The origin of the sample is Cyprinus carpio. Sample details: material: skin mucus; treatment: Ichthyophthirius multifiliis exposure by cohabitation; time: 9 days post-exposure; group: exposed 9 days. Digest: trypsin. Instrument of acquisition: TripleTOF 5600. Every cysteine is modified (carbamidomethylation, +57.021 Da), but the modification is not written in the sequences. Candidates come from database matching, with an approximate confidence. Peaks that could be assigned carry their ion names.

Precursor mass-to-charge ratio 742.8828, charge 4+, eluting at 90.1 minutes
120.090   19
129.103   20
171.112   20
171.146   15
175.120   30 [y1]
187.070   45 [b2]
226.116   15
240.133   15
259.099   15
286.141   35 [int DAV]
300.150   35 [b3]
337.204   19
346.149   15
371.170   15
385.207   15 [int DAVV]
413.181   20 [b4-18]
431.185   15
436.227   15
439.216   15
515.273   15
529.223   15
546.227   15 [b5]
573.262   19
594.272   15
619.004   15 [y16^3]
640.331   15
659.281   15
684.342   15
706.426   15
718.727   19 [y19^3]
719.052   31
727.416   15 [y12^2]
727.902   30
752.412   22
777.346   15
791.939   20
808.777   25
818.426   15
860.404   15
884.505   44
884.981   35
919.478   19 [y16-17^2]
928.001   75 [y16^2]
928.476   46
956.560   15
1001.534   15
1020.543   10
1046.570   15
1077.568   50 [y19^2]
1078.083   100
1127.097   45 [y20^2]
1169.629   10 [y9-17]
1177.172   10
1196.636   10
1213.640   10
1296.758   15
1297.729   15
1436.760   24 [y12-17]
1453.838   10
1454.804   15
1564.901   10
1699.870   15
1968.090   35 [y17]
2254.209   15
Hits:
* EGLMDAVVGELSGEKPVALEEREELLR (0.90)
Mods: none | Elemental formula: C127H214N34O45S | Theoretical neutral mass: 2967.5223 Da | Error: -6.8 ppm | Cleavages seen: 9 of 26 | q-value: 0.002 | Measured neutral mass: 2967.502 Da